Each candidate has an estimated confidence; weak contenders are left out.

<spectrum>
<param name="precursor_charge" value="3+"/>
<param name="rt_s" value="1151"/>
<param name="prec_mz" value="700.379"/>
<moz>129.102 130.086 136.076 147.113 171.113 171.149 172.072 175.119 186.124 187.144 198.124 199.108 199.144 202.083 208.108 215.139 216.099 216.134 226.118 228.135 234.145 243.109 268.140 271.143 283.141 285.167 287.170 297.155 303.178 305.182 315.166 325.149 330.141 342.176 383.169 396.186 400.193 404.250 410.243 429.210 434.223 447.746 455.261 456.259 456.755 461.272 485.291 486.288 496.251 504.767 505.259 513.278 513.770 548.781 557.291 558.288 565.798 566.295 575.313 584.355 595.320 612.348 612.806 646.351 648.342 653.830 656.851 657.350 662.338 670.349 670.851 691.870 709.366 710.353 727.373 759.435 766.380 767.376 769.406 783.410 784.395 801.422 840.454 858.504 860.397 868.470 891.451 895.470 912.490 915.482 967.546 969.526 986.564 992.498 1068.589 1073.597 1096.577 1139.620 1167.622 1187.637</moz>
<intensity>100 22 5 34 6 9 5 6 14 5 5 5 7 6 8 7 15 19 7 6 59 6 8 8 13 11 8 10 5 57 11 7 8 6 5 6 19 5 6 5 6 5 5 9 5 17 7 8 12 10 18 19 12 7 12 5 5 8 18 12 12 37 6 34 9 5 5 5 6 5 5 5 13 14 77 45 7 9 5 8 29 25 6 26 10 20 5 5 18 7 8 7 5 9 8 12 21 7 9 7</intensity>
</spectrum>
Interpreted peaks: 129.10 -> y1-H2O+, 130.09 -> y1-NH3+, 147.11 -> y1+, 171.11 -> int. VA, 172.07 -> int. NG, 186.12 -> int. GK, 202.08 -> int. NS, 216.10 -> int. SQ, 216.13 -> y2-H2O+, 228.14 -> int. QV, 234.15 -> y2+, 243.11 -> int. ANG, 268.14 -> b2-NH3+, 285.17 -> b2+, 287.17 -> y3-H2O+, 305.18 -> y3+, 315.17 -> y7-NH3++, 330.14 -> int. NSQ, 342.18 -> int. ANGV, 383.17 -> b3-NH3+, 400.19 -> b3+, 404.25 -> y4+, 429.21 -> int. NSQV, 447.75 -> b8-H2O++, 461.27 -> y5+, 496.25 -> b4-NH3+, 504.77 -> b9-H2O++, 505.26 -> b9-NH3++, 513.28 -> b4+, 513.77 -> b9++, 557.29 -> b10++, 558.29 -> y6-NH3+, 575.31 -> y6+, 584.36 -> a5+, 595.32 -> b5-NH3+, 612.35 -> b5+, 612.81 -> b11-NH3++, 646.35 -> y7+, 662.34 -> b12-NH3++, 670.85 -> b12++, 709.37 -> b6-H2O+, 710.35 -> b6-NH3+, 727.37 -> b6+, 759.44 -> y8+, 766.38 -> b7-H2O+, 767.38 -> b7-NH3+, 784.40 -> b7+, 858.50 -> y9+, 895.47 -> b8-NH3+, 912.49 -> b8+, 986.56 -> y10+, 1073.60 -> y11+, 1187.64 -> y12+
Top candidate: QRDIVDGKNSQVLANGVASK
Probability: 0.99
Modifications: none
Bonds covered: 18 of 19
From protein: 40S ribosomal protein S18 (AA0117_g1070, A0A177DXZ8)
Position in protein: 89-108

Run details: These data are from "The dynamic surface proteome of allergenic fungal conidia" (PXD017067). Sample conditions: organism: Alternaria alternata; material: resting conidia. Protein cleavage by trypsin. The mass spectrometer used for acquisition was Q Exactive.